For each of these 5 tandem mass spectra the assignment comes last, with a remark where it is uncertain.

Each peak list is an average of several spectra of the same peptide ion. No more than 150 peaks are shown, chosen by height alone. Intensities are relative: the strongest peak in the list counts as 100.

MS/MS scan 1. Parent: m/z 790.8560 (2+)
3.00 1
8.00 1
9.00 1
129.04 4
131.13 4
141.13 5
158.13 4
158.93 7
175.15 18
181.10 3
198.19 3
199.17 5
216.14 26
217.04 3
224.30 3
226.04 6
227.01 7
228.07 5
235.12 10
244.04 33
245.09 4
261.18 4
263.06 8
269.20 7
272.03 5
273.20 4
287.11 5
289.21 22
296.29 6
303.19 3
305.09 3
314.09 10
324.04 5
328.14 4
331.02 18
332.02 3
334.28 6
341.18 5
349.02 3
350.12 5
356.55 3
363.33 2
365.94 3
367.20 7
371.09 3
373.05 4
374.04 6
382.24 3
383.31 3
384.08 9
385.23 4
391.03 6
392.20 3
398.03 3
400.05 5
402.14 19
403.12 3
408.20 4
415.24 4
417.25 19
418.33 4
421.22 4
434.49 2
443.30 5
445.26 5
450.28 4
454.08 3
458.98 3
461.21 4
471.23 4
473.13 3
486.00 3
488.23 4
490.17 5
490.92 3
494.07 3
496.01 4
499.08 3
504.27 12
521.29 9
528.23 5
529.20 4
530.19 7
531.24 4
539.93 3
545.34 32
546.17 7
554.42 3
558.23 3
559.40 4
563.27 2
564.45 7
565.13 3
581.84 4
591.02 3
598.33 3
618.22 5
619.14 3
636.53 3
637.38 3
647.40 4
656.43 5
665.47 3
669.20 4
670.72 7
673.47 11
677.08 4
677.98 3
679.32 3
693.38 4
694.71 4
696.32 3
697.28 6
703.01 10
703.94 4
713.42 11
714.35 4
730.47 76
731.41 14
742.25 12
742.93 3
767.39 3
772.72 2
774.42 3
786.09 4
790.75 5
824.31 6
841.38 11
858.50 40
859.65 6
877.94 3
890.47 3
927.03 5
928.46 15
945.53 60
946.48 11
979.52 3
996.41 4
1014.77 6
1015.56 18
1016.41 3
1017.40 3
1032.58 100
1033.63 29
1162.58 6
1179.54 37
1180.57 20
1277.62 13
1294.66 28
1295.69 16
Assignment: ASQDFSSQGQQQNR
P(correct): 0.99
Other candidates: none
Modifications: none | Matched intensity: 58% | Order taken from the database: A1-Q3
Peak labels: 1032.58 [y9], 730.47 [y6], 945.53 [y8], 858.50 [y7], 1179.54 [y10], 545.34 [y4], 1033.63 [y9 13C], 1294.66 [y11], 289.21 [y2], 1180.57 [y10 13C], 417.25 [y3], 402.14 [b4], 1015.56 [y9-NH3], 175.15 [y1], 1295.69 [y11 13C], 928.46 [y8-NH3], 731.41 [y6 13C], 1277.62 [y11-NH3], 713.42 [y6-NH3], 841.38 [y7-NH3], 673.47 [y5], 946.48 [y8 13C], 703.01 [y12-H2O++], 521.29 [a5], 384.08 [b4-H2O], 269.20 [b3-H2O], 546.17 [y4 13C], 1162.58 [y10-NH3], 859.65 [y7 13C], 141.13 [b2-H2O], 287.11 [b3], 618.22 [b6-H2O], 158.13 [y1-NH3], 714.35 [y6-NH3 13C], 131.13 [a2], 418.33 [y3 13C], 403.12 [b4 13C], 1016.41 [y9-NH3 13C], 890.47 [b9-H2O]

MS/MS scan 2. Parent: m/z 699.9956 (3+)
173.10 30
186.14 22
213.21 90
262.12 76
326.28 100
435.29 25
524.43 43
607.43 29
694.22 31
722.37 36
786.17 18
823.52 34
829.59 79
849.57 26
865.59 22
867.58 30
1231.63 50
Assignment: DHVTALETPHNEEDSLKY
P(correct): 0.60
Other candidates: none
Peak labels: 829.59 [b15-H2O++], 1231.63 [y10], 524.43 [b5], 823.52 [y14++], 694.22 [precursor-H2O+++], 867.58 [b8], 607.43 [y5-H2O or y10-H2O++], 849.57 [b8-H2O], 435.29 [b4-H2O], 865.59 [y7-H2O or y15-NH3++], 786.17 [b14-H2O++]

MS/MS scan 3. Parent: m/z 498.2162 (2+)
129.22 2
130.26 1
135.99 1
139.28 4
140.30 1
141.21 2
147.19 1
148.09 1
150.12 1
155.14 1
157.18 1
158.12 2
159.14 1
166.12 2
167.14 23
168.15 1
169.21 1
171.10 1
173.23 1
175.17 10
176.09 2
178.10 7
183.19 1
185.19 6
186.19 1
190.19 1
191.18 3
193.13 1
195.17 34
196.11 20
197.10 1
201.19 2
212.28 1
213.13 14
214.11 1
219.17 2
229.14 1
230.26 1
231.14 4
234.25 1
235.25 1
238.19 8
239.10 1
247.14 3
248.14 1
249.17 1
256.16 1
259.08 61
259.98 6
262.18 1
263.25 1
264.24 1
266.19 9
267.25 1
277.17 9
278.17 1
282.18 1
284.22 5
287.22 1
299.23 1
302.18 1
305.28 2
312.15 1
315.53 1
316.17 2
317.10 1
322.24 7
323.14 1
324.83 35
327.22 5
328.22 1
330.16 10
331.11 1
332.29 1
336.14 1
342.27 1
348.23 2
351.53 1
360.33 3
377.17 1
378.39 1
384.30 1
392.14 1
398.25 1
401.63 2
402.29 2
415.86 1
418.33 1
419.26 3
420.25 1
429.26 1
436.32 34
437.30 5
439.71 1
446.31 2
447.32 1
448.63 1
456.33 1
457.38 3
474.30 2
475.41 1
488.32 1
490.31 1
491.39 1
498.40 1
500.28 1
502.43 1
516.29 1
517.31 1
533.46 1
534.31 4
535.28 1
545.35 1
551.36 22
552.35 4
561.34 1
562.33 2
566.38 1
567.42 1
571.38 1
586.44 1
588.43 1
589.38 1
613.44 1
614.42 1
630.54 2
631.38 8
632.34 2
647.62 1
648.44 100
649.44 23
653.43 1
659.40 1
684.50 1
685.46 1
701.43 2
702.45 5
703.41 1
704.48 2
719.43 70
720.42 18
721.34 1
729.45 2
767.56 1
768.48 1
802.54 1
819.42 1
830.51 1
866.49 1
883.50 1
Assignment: EM[+15.9949]APDNFR
P(correct): 0.99
Other candidates: none
Modifications: oxidation on M2 | Matched intensity: 63% | Order taken from the database: E1-M2
Peak labels: 648.44 [y5], 719.43 [y6], 259.08 [b2-H2O], 324.83 [y5++], 436.32 [y3], 649.44 [y5 13C], 551.36 [y4], 720.42 [y6 13C], 330.16 [b3-H2O], 175.17 [y1], 277.17 [b2], 631.38 [y5-NH3], 322.24 [y2], 437.30 [y3 13C], 702.45 [y6-NH3], 534.31 [y4-NH3], 552.35 [y4 13C], 419.26 [y3-NH3], 360.33 [y6++], 348.23 [b3], 701.43 [y6-H2O], 632.34 [y5-NH3 13C], 703.41 [y6-NH3 13C], 535.28 [y4-NH3 13C], 420.25 [y3-NH3 13C]

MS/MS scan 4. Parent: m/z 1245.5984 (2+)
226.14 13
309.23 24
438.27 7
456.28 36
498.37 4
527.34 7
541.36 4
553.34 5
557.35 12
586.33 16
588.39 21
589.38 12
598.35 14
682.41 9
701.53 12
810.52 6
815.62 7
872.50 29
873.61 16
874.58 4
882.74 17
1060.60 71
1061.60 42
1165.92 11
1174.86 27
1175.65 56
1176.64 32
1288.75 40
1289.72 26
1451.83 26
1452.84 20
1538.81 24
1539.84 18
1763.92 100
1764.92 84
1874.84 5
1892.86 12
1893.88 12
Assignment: AAPTQEEPQSYIDSTGNLQVWR
P(correct): 0.99
Other candidates: none
Modifications: none | Matched intensity: 80% | Order taken from the database: P3-E6, P8-Q9, S14-T15, Q19-R22
Peak labels: 1763.92 [y15], 1764.92 [y15 13C], 1060.60 [y9], 1175.65 [y10], 1061.60 [y9 13C], 1288.75 [y11], 1176.64 [y10 13C], 872.50 [y7], 1174.86 [y20++], 1289.72 [y11 13C], 1451.83 [y12], 1538.81 [y13], 588.39 [y4], 1452.84 [y12 13C], 1539.84 [y13 13C], 882.74 [y15++], 873.61 [y7 13C], 598.35 [b6], 1893.88 [y16 13C], 701.53 [y5], 1892.86 [y16], 815.62 [y6]

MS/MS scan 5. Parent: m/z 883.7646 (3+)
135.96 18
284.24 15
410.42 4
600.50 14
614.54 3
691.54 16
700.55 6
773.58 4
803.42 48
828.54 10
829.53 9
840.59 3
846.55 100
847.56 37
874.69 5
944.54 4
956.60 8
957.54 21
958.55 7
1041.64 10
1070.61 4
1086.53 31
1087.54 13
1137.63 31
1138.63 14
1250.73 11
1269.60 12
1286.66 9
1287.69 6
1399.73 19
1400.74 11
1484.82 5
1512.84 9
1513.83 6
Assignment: DRAEDSEPWISLIYQPAGSNTATK
P(correct): 0.90
Other candidates: none
Modifications: none | Matched intensity: 86% | Order taken from the database: D1-E7, P8-W9, Y14-Q15, P16-K24
Peak labels: 846.55 [y9], 803.42 [b7], 847.56 [y9 13C], 1137.63 [y11], 1086.53 [b9], 957.54 [y10-NH3], 1399.73 [b12], 691.54 [b12-H2O++], 1138.63 [y11 13C], 600.50 [b10++], 1087.54 [b9 13C], 1269.60 [b11-NH3], 1400.74 [b12 13C], 1250.73 [y12], 828.54 [y9-H2O], 1512.84 [b13], 1286.66 [b11], 956.60 [y10-H2O], 958.55 [y10-NH3 13C], 1287.69 [b11 13C], 1513.83 [b13 13C], 700.55 [b12++], 1484.82 [a13], 773.58 [y15-H2O++]

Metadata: In terms of species, the sample is from Zea mays. Acquired with HCD fragmentation. MS2 resolution: low (0.5 m/z tolerance).